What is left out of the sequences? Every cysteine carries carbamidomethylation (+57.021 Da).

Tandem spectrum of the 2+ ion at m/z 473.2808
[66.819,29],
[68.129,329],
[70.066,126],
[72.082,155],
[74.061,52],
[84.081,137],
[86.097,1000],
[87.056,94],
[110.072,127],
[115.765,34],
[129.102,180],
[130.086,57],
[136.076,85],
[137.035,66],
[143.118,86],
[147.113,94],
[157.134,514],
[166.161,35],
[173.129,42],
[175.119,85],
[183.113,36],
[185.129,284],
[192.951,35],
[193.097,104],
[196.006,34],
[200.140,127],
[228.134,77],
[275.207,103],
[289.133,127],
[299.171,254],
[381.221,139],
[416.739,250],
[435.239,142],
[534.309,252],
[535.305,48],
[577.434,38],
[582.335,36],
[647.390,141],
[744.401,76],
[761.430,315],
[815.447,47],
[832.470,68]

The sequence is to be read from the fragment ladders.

The precursor ion at m/z 473.2808 carries charge 2+, so its neutral mass is 944.547 Da.

In the y series, reading runs from the C-terminus and begins at water plus a proton (19.018):
y1 147.113: +128.095 = K
y2 275.207: +128.094 = K
y3 435.239: +160.032 = C(+57.02)
y4 534.309: +99.070 = V
y5 647.390: +113.081 = L/I
y6 761.430: +114.040 = N
y7 832.470: +71.040 = A
From the end of the y ladder to the whole peptide (MH+): 113.08 = L/I

Here is the b series, read from the N-terminus and starting from a proton (1.007):
b2 185.129: +184.122 = tentatively A + L/I, order unknown
b3 299.171: +114.042 = N

The assignment is LANIVCKK, and calculation gives its mass as 944.548 Da. Note that the steps do not separate L from I.

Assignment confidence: 0.99
Assignments:
  72.082 imm(V)
  84.081 imm(K-17)
  86.097 imm(L/I)
  87.056 imm(N)
  129.102 y1-18
  130.086 y1-17
  147.113 y1
  157.134 a2
  185.129 b2
  200.140 NI-28 internal
  228.134 NI internal
  275.207 y2
  289.133 CK internal
  299.171 b3
  381.221 y6^2+
  416.739 y7^2+
  435.239 y3
  534.309 y4
  535.305 y4 M+1
  647.390 y5
  744.401 y6-17
  761.430 y6
  815.447 y7-17
  832.470 y7